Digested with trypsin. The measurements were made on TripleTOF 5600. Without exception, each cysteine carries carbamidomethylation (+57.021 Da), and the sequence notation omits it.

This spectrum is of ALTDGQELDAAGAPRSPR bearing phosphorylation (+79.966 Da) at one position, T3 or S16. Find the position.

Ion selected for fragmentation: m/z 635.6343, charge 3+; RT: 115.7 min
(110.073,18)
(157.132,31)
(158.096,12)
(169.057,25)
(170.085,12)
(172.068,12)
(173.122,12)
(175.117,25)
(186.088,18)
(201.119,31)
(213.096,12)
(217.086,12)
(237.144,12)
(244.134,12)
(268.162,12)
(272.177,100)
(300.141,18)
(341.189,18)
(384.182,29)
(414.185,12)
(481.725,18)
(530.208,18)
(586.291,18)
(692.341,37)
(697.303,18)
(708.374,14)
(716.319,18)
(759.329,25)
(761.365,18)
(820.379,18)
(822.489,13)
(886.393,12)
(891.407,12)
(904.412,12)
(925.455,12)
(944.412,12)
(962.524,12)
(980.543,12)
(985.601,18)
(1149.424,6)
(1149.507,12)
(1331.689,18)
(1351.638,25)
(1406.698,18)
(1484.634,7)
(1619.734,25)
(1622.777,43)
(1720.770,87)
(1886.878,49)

Judged by y9^2 at 481.725, b6 at 586.291 and y15 at 1619.734, the fit is to S16 and not to T3. Site = S16; peptide = ALTDGQELDAAGAPRS[+79.9663]PR.

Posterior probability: 99%
Annotation: 272.177 [y2], 1720.770 [y16], 1622.777 [y16-H3PO4], 157.132 [a2], 175.117 [y1], 1619.734 [y15], 186.088 [internal GQ], 341.189 [y3-H3PO4], 481.725 [y9^2], 586.291 [b6], 697.303 [b7-H2O], 761.365 [y15-H3PO4^2], 820.379 [y7], 1406.698 [y14-H3PO4], 268.162 [b3-H2O], 891.407 [y8]